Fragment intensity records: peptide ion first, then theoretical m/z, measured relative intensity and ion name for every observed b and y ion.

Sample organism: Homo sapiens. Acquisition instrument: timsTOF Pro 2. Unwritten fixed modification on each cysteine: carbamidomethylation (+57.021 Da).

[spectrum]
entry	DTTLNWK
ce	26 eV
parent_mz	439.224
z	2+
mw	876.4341
333.192  100 [y2]; 447.235  86 [y3]
560.319  67 [y4]; 661.367  23 [y5]
762.414  52 [y6]

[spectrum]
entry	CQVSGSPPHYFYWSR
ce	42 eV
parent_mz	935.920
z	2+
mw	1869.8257
289.096  63 [b2]; 388.165  66 [b3]
448.230  42 [y3]; 475.197  49 [b4]
611.294  100 [y4]; 619.250  25 [b6]
716.303  9 [b7]; 758.362  20 [y5]
813.356  10 [b8]; 921.425  29 [y6]
950.415  10 [b9]; 1113.478  9 [b10]
1155.537  23 [y8]; 1252.590  68 [y9]
1260.547  23 [b11]; 1339.622  55 [y10]
1396.643  10 [y11]; 1423.610  21 [b12]
1483.675  42 [y12]; 1582.744  20 [y13]
1609.689  25 [b13]; 1696.721  10 [b14]

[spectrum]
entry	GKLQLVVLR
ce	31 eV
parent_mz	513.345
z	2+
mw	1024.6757
288.203  30 [y2]; 299.208  16 [b3]
387.271  29 [y3]; 427.266  6 [b4]
486.340  38 [y4]; 540.350  8 [b5]
599.424  76 [y5]; 639.419  12 [b6]
727.482  100 [y6]; 840.567  89 [y7]
851.571  11 [b8]